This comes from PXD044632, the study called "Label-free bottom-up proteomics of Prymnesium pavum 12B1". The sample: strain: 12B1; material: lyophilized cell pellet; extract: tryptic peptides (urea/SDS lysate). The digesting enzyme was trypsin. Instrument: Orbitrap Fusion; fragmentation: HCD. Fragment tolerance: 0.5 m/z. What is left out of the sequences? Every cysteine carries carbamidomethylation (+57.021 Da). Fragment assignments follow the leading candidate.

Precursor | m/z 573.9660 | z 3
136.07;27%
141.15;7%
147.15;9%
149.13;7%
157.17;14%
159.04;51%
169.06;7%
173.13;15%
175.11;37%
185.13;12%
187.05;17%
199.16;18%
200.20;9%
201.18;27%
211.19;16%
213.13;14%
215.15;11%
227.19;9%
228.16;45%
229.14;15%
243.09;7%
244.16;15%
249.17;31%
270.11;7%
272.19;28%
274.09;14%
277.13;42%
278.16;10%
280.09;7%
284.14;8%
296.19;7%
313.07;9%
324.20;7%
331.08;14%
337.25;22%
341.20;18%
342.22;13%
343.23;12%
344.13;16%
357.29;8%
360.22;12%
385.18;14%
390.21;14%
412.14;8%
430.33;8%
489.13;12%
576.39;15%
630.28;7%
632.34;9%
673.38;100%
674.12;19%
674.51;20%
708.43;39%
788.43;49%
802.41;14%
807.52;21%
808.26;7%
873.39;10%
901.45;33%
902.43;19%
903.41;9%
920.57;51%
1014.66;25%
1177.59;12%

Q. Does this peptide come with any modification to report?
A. No, there is none to report.

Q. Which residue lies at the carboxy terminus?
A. R, arginine.

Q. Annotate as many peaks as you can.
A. y1 = 175.11, y3 = 360.22, y4 = 489.13, y5 = 576.39, y6 = 673.38, y6^2+ = 337.25, y7 = 788.43, y8 = 901.45, y9 = 1014.66, y10 = 1177.59, b2 = 159.04, b3 = 274.09, b4 = 331.08, b5 = 430.33, b2-H2O = 141.15, b4-H2O = 313.07, b5-H2O = 412.14, immonium Y = 136.07, y8 iso1 = 902.43

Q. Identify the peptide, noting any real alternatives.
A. SADGVLYLIDPSEGKR [almost certain]

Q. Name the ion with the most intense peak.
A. That's y6 at m/z 673.38, in other words the last 6 residues (PSEGKR), charge 1+.

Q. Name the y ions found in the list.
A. y1, y3, y4, y5, y6, y7, y8, y9 and y10.